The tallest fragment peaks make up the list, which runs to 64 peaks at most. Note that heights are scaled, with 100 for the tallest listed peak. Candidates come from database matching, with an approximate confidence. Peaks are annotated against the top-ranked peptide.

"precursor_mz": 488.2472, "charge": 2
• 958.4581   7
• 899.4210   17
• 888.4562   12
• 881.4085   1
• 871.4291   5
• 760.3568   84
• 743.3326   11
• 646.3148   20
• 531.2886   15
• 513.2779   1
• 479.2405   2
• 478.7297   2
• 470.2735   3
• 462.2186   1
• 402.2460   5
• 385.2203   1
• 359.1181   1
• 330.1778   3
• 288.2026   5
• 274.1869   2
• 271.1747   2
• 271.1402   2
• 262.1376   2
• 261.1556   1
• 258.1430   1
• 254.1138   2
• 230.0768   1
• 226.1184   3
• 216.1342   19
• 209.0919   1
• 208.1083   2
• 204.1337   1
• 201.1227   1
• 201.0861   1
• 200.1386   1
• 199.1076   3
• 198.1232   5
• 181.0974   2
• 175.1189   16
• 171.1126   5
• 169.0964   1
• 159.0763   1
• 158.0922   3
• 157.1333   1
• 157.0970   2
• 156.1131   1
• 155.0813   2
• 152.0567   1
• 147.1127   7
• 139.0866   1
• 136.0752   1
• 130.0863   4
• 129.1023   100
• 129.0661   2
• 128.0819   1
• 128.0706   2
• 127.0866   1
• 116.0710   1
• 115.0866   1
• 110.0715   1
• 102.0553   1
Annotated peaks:
175.12 y1+
288.20 y2+
402.25 y3+
531.29 y4+
646.31 y5+
760.36 y6+
888.46 y7+
216.13 b2+
330.18 b3+
158.09 y1-NH3+
271.17 y2-NH3+
385.22 y3-NH3+
513.28 y4-H2O+
743.33 y6-NH3+
871.43 y7-NH3+
198.12 b2-H2O+
199.11 b2-NH3+
479.24 prec-H2O++
230.08 ND internal
359.12 NDE internal
102.06 Imm-E
Putative peptide: SKNDENIR [tentative] / SKNDENLR [tentative]
Measured neutral mass: 974.480 Da

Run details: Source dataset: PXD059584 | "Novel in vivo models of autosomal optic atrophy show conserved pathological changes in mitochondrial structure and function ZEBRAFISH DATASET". The sample under study is from Danio rerio. Proteins were proteolysed with trypsin. Which instrument? Q Exactive. Charge deconvolution was applied to those fragments whose charge was readable.